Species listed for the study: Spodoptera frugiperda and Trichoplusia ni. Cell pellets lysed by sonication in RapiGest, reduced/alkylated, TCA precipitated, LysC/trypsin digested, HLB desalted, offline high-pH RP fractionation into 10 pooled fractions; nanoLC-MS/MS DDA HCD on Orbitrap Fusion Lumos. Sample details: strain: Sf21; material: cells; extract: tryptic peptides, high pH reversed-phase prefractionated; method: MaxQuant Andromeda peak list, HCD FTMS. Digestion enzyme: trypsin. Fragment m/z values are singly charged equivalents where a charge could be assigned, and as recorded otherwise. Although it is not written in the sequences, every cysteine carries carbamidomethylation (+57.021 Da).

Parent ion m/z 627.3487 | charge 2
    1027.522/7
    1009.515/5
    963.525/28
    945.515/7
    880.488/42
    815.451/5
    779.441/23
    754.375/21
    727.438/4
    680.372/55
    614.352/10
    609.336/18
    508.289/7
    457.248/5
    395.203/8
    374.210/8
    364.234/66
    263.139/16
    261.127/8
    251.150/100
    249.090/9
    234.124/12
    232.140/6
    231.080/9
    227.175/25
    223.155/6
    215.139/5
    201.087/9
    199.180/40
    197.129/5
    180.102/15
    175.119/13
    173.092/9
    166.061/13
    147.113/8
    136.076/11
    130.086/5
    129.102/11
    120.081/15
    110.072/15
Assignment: LLM[+15.9949]TVATLYGR (confident)
Chemical formula: C56H96N14O16S
Calculated mass: 1252.6849 Da
Error: -1.7 ppm
Explained intensity: 51%
Bond coverage: 9 of 10
Neutral mass: 1252.683 Da
Stretches of unproven order: none
Interpreted peaks: 136.08 imm(Y), 173.09 AT internal, 175.12 y1, 197.13 TL-H2O internal, 199.18 a2, 215.14 TL internal, 227.18 b2, 231.08 M[+15.9949]T-H2O internal, 232.14 y2, 249.09 M[+15.9949]T internal, 261.13 LM[+15.9949] internal, 374.21 b3, 395.20 y3, 457.25 b4-H2O, 508.29 y4, 609.34 y5, 680.37 y6, 779.44 y7, 880.49 y8, 963.53 y9-CH4SO, 1009.52 y9-H2O, 1027.52 y9